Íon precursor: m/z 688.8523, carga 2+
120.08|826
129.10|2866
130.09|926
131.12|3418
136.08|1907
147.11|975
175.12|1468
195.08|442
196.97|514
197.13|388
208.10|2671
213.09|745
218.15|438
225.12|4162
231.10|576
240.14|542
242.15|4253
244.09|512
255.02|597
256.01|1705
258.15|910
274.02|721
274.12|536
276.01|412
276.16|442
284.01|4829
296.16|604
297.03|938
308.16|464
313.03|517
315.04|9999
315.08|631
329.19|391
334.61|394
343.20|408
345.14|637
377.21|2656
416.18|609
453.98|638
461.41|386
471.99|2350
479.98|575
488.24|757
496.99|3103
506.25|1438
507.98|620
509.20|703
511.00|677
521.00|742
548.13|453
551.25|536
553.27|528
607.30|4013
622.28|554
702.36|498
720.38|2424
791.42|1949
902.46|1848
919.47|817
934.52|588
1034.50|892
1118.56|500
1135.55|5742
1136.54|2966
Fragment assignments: [(1135.55, "y10"), (242.15, "b2"), (225.12, "b2-NH3"), (607.30, "y5"), (129.10, "y1-H2O"), (377.21, "y3"), (720.38, "y6"), (791.42, "y7"), (902.46, "y8-NH3"), (506.25, "y4"), (147.11, "y1"), (130.09, "y1-NH3"), (258.15, "y2-H2O"), (1034.50, "y9"), (919.47, "y8"), (488.24, "y4-H2O"), (345.14, "internal-QTD"), (416.18, "internal-TDQA"), (276.16, "y2"), (343.20, "b3")]
Rank 1: LQTDQALTETEK (0.99)
Formula: C57H97N15O24 | Calculated mass: 1375.6831 Da | Precursor mass error: +5.1 ppm | Matched intensity: 42% | Backbone bonds with an ion: 10 of 11 | Protein: Guanylate-binding protein 5 (GBP5, Q96PP8) | Location: 474-485 | Species: Homo sapiens | Neutral mass: 1375.690 Da

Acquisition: Origin (species): Homo sapiens. The method of fragmentation was HCD.